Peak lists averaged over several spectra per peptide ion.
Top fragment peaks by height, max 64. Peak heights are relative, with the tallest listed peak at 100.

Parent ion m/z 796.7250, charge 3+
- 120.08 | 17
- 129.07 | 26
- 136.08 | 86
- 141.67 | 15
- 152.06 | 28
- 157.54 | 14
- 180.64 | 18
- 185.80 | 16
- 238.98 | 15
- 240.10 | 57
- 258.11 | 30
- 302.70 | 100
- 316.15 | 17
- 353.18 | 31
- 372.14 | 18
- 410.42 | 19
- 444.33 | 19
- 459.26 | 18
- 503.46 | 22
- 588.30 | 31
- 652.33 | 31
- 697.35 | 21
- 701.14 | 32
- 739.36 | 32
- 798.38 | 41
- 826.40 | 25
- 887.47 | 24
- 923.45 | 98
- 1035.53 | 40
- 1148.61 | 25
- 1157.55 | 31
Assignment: EQLPLFTETTAYAPSSPYSASK
Confidence: 90%
Could also be: none
Modifications: none; Calculated mass: 2387.1533 Da
Fragment matches:
- 120.08: Imm-F
- 136.08: Imm-Y
- 240.10: b2-H2O
- 258.11: b2
- 353.18: b3-H2O
- 459.26: PLFT internal
- 588.30: PLFTE internal
- 652.33: y6
- 739.36: y7
- 826.40: y8
- 923.45: y9
- 1157.55: y11

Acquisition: Taxonomy: Escherichia coli. Ions fragmented via HCD.